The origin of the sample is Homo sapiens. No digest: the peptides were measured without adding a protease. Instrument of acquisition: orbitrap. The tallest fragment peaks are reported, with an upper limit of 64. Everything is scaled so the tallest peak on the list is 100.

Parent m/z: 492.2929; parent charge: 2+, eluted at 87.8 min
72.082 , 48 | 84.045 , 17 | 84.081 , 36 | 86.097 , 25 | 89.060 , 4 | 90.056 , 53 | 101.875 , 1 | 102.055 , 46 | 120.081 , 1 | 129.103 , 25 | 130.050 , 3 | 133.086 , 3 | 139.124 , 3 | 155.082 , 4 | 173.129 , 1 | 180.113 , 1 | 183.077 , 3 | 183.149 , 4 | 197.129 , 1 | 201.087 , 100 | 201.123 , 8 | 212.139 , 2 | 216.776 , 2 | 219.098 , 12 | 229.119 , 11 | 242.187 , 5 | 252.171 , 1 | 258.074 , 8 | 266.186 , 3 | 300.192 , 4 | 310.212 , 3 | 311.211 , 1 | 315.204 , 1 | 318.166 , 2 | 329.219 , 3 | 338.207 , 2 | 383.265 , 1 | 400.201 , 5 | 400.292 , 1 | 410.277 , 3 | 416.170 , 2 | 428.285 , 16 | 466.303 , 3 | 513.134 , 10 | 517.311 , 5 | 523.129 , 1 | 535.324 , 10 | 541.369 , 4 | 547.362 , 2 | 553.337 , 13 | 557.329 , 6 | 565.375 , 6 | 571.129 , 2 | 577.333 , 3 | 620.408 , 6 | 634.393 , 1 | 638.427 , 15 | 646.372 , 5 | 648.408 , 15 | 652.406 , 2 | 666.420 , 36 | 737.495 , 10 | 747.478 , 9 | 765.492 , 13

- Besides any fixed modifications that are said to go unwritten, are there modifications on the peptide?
  Affirmative: cyclisation to pyroglutamate on the N-terminus.

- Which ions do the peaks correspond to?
  y2-18 (201.09) | y1 (90.06) | imm(V) (72.08) | imm(E) (102.06) | imm(K-17) (84.08) | b6 (666.42) | imm(L/I) (86.10) | a1 (84.05) | internal KSIV (428.29) | b6-18 (648.41) | a6 (638.43) | b7 (765.49) | b5 (553.34) | y2 (219.10) | internal VE (229.12) | a7 (737.50) | b5-18 (535.32) | b7-18 (747.48) | internal SI (201.12) | y6 (646.37) | internal IK (242.19) | internal SIV (300.19) | b4 (466.30) | internal IKS (329.22) | a3 (310.21) | b3 (338.21) | y3 (318.17) | a2 (197.13) | internal IKS-18 (311.21) | internal SI-28 (173.13)

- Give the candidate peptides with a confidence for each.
  - [Gln->pyro-Glu]-QLIKSIVEA	99%

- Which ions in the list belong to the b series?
  b3, b4, b5, b6 and b7.